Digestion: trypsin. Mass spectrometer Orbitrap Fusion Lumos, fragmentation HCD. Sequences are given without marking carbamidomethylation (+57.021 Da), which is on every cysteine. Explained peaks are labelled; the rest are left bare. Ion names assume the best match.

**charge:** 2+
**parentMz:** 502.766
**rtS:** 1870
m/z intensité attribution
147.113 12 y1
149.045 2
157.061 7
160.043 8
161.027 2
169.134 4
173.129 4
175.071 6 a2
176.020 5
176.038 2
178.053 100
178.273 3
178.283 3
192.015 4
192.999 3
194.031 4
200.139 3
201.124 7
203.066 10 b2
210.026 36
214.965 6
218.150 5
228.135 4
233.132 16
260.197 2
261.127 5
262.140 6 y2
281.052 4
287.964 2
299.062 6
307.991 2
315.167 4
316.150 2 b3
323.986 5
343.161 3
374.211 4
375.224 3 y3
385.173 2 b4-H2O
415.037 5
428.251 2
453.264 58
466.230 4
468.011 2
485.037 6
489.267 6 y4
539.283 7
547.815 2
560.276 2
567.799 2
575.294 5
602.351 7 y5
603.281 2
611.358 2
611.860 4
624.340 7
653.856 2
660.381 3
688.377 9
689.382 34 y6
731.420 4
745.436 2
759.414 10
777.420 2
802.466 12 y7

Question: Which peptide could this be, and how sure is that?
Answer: SDISLNIDK, probability 0.99